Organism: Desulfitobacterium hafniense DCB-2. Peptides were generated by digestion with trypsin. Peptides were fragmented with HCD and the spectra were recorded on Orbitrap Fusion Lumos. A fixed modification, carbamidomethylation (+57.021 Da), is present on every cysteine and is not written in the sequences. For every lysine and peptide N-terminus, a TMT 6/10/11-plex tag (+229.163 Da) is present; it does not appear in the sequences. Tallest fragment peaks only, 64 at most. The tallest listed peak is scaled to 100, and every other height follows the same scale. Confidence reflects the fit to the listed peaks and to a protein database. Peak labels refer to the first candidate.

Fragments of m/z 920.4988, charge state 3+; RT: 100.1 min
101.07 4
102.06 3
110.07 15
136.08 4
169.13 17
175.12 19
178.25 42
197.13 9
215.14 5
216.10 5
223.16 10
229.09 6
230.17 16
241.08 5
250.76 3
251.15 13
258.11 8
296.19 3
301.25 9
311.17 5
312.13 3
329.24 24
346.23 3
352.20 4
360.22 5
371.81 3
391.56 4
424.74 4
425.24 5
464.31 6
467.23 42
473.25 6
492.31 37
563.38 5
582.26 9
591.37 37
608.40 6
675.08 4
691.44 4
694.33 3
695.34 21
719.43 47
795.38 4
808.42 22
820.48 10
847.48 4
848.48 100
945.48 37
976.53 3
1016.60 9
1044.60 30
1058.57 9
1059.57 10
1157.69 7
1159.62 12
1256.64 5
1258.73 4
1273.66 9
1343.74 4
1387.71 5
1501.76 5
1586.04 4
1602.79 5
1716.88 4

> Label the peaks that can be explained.
175.12 y1 +R, 467.23 y3 +YE, 582.26 y4 +D, 695.34 y5 +L, 808.42 y6 +I, 945.48 y7 +H, 473.25 y7(2+), 1058.57 y8 +I, 1159.62 y9 +T, 1273.66 y10 +N, 1387.71 y11 +N, 1501.76 y12 +N, 1602.79 y13 +T, 329.24 b1 +V, 492.31 b2 +Y, 591.37 b3 +V, 719.43 b4 +Q, 848.48 b5 +E, 1044.60 b7 +PV, 1157.69 b8 +L, 1258.73 b9 +T, 976.53 b15(2+), 1256.64 y10-17, 301.25 a1, 464.31 a2, 563.38 a3, 691.44 a4, 820.48 a5, 1016.60 a7, 169.13 int(PV-28), 197.13 int(PV), 215.14 int(LT), 216.10 int(TN), 223.16 int(IH-28), 229.09 int(NN), 251.15 int(IH), 258.11 int(QE), 352.20 int(TIH), 101.07 Q immonium, 102.06 E immonium, 110.07 H immonium, 136.08 Y immonium, 230.17 tag ion, 1059.57 y8 isotope

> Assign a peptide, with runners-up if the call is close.
1) VYVQEPVLTNNNTIHILDYER [secure, 99%]

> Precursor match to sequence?
Theoretical m/z 920.4904; mass error +9.2 ppm.

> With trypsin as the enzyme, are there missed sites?
No.